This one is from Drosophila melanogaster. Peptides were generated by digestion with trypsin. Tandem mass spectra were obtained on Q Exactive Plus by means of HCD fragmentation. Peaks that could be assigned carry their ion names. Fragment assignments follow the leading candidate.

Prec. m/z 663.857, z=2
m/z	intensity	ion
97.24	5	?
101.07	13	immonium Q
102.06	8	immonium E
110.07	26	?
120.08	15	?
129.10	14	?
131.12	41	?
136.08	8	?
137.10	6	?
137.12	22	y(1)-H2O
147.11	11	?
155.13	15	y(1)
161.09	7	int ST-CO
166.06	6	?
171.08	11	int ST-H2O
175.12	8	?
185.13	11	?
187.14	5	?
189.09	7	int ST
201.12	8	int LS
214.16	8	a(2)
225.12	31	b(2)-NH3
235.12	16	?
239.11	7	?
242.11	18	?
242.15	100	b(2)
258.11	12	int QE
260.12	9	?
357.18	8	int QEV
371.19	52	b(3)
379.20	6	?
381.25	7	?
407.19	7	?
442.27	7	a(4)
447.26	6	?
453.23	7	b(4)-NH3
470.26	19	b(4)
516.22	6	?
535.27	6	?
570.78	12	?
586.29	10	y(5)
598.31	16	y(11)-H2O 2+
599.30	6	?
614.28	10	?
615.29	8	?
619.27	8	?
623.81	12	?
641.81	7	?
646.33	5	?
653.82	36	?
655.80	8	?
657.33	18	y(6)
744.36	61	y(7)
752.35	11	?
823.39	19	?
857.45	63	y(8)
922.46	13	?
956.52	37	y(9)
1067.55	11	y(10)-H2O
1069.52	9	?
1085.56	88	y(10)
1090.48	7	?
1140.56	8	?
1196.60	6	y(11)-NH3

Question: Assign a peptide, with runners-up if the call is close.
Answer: LQEVLSADSTQK(+8)
P(correct): 99%

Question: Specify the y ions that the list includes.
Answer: y1, y5, y6, y7, y8, y9 and y10.

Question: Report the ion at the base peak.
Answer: The ion at m/z 242.15 is b(2), corresponding to the first 2 residues (LQ), charge 1+.

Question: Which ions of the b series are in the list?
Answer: b2, b3 and b4.